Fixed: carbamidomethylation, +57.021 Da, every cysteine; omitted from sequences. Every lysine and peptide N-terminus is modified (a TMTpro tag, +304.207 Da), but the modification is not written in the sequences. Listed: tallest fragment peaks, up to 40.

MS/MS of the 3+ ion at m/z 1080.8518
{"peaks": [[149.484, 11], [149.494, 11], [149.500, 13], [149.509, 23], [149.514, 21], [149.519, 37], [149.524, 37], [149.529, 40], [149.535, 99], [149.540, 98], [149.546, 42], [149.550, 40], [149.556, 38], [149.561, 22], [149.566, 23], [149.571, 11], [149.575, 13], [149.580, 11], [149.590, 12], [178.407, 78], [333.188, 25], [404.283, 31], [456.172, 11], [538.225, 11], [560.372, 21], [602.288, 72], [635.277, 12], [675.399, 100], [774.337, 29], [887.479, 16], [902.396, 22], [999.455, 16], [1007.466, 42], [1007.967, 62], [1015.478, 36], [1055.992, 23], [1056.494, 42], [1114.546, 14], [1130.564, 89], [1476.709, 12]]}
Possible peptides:
1) VGVDPDQDPPPNNDSFQVLQGDGPDSAR | very likely
Elemental formula: C131[13C]7H211N37[15N]2O51 | Monoisotopic mass: 3239.5292 Da | Mass error: +1.4 ppm | Share of listed intensity explained: 49% | Backbone bonds with an ion: 13 of 27 | Protein match: Sodium/hydrogen exchanger 7 (SLC9A7, Q96T83) | Position in protein: 559-586 | Neutral mass: 3239.534 Da
Matched peaks: 333.19 y3, 404.28 b1, 456.17 internal DPDQ, 538.23 internal PPNND, 560.37 b3, 602.29 y6, 635.28 internal PPPNND, 675.40 b4, 774.34 y8, 887.48 b6, 902.40 y9, 1007.47 y19^2, 1007.97 y19^2 iso1, 1015.48 y10, 1055.99 y20^2, 1056.49 y20^2 iso1, 1114.55 y11, 1130.56 b8, 1476.71 y14

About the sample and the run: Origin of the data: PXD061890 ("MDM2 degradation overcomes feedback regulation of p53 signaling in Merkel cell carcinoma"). The sample analysed here came from Homo sapiens. For digestion, trypsin was used. MS/MS on Orbitrap Fusion Lumos, fragmentation by HCD.